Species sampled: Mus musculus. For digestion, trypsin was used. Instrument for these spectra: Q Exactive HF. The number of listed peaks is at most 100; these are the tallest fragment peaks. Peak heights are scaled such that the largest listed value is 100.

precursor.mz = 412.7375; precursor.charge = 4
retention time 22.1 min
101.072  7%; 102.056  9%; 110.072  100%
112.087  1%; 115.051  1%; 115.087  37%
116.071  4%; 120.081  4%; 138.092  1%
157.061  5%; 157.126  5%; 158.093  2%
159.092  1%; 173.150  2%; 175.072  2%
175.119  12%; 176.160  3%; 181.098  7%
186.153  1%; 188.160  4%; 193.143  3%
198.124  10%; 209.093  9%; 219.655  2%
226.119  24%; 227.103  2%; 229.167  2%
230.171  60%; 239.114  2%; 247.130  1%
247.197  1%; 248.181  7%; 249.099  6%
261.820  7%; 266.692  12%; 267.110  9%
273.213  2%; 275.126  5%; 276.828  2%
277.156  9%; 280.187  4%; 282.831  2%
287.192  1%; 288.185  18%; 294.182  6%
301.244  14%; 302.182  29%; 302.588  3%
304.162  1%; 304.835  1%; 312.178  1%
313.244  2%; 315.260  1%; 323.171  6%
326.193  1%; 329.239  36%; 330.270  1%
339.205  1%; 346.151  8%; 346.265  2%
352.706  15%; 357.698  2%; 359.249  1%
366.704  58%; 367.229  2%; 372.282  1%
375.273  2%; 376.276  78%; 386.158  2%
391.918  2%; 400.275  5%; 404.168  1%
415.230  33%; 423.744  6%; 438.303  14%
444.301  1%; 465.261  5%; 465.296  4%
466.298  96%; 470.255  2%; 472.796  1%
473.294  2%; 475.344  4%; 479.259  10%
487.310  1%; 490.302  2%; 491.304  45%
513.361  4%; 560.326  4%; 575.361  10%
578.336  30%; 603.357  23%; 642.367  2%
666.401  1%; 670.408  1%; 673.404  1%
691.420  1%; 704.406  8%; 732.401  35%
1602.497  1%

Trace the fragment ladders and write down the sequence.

A neutral mass of 1646.921 Da follows from the precursor at m/z 412.7375 with charge 4+.

y series, C-terminal end first, starting from the mass of water plus a proton (19.018):
y1 376.276: +357.258 = K(+229.16)
y2 491.304: +115.028 = D
y3 578.336: +87.032 = S
y4 691.420: +113.084 = L/I
What is left from the last y ion to MH+: 956.51 = a stretch of undetermined residues

Series: b; read from: N-terminus; start: a proton (1.007):
b1 329.239: +328.232 = V with the terminal +229.16
b2 466.298: +137.059 = H
b3 603.357: +137.059 = H
b4 732.401: +129.044 = E

The complement of y 691.420 lies 225.11 from b 732.401: a gap, perhaps P + Q

Together the steps give [+229.1629]-VHHE{225.11}LSDK[+229.1629], with each open stretch written as its mass. Mass does not tell L from I, so L stands for either.

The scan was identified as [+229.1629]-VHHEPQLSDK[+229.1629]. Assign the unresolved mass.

225.11 Da is PQ, whose residues add up to 225.111.
Calculated mass 1646.915 Da; observed 1646.921 Da.

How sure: almost certain, 99%
Ions assigned: 101.07: imm. Q, 102.06: imm. E, 110.07: imm. H, 198.12: internal PQ-CO, 209.09: internal EP-H2O, 226.12: internal PQ, 227.10: internal EP, 230.17: cleaved tag, 239.11: internal HE-CO, 247.13: internal HH-CO, 249.10: internal HE-H2O, 267.11: internal HE, 275.13: internal HH, 277.16: b5^3+, 301.24: a1, 302.18: b3^2+, 329.24: b1, 339.21: internal PQL, 357.70: b4-H2O^2+, 359.25: y1-NH3, 366.70: b4^2+, 376.28: y1, 386.16: internal HHE-H2O, 404.17: internal HHE, 415.23: b5^2+, 438.30: a2, 466.30: b2, 470.26: b6-H2O^2+, 473.29: y2-H2O, 479.26: b6^2+, 491.30: y2, 560.33: y3-H2O, 575.36: a3, 578.34: y3, 603.36: b3, 673.40: y4-H2O, 691.42: y4, 704.41: a4, 732.40: b4